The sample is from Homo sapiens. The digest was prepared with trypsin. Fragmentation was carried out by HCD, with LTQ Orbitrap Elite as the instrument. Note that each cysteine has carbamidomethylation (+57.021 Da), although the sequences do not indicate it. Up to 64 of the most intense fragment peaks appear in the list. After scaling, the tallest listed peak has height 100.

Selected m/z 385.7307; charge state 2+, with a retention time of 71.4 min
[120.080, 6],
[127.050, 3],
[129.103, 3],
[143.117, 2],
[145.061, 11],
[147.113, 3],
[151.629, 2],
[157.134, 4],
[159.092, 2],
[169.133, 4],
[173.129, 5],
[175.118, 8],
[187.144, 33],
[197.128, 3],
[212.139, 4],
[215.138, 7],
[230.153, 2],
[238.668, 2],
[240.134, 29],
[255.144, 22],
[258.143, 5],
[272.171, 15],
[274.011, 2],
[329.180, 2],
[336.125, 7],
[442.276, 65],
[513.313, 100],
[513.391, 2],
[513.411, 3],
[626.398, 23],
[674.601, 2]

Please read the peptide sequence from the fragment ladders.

Precursor m/z = 385.7307, charge = 2+, neutral mass = 769.447 Da.

y ladder as read from the C-terminus, with water plus a proton (19.018) as the base:
y1 175.118: +156.100 = R
y2 272.171: +97.053 = P
y4 442.276: +170.105 = a gap that could be A + V, or G + L/I
y5 513.313: +71.037 = A
y6 626.398: +113.085 = L/I
Intact peptide (MH+) less the final y ion: 144.06 = a gap that could be G + S

From the N-terminus, the b series, with one proton (1.007) as its origin:
b 145.061: +144.054 = a gap that could be G + S
b 258.143: +113.082 = L/I
b 329.180: +71.037 = A

That gives (144.054 Da)LA(170.105 Da)PR; these steps do not settle the rest. Any L could be I.

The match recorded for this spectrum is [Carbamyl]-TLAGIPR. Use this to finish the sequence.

144.054 = [Carbamyl]-T (calculated 144.053)
170.105 = GI (calculated 170.106)
Peptide mass: 769.445 Da (calculated).

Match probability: 0.90
Fragment matches: 513.313: y5; 442.276: y4; 240.134: b2-H2O; 626.398: y6; 255.144: y2-NH3; 272.171: y2; 145.061: b1; 175.118: y1; 258.143: b2; 329.180: b3